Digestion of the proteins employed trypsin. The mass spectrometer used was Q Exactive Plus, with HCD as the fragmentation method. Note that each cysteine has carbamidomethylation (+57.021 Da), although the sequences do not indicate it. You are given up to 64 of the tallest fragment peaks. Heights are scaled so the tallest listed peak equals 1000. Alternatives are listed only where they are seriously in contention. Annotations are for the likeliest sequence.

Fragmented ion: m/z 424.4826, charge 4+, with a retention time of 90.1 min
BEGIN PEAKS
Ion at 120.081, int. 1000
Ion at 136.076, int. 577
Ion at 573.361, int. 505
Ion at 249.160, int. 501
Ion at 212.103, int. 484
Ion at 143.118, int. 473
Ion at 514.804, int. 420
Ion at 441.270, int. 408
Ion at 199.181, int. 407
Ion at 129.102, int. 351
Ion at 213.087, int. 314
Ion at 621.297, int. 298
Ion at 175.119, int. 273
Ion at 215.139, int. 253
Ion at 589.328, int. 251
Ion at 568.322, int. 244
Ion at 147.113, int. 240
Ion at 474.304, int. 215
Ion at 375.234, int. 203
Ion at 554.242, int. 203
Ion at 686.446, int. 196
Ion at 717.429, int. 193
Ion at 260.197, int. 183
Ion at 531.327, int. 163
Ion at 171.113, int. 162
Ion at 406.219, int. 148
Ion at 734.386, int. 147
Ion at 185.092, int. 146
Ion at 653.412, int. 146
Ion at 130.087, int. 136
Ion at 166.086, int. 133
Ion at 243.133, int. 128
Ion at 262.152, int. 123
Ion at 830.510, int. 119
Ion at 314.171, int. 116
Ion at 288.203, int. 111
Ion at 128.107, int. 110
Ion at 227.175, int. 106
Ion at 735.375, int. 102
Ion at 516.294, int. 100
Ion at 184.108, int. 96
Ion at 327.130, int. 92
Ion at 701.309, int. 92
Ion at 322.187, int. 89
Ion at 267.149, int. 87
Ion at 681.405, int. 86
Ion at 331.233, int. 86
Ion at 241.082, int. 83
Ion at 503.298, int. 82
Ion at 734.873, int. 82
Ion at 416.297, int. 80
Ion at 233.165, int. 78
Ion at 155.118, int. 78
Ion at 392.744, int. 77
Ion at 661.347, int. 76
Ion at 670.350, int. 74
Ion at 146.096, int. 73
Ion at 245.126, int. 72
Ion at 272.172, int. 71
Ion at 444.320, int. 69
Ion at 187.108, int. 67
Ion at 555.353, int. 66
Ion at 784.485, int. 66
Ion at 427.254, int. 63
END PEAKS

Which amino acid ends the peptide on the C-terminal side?
R (arginine).

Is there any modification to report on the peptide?
No, nothing to report.

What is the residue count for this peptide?
14 residues in total.

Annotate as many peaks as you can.
175.119: y1+ +R; 262.152: y2+ +S; 375.234: y3+ +L; 474.304: y4+ +V; 589.328: y5+ +D; 717.429: y6+ +K; 830.510: y7+ +I; 670.350: y11++; 734.873: y12++ +E; 227.175: b2+ +IL; 245.126: y2-NH3+; 661.347: y11-H2O++; 199.181: a2+; 735.375: y12++ isotope

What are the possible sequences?
1. ILEEENHIKDVLSR (confidence 99%)

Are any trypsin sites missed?
1 missed: after K9.

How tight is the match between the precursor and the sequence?
m/z calculated: 424.4823. Resulting error: +0.8 ppm.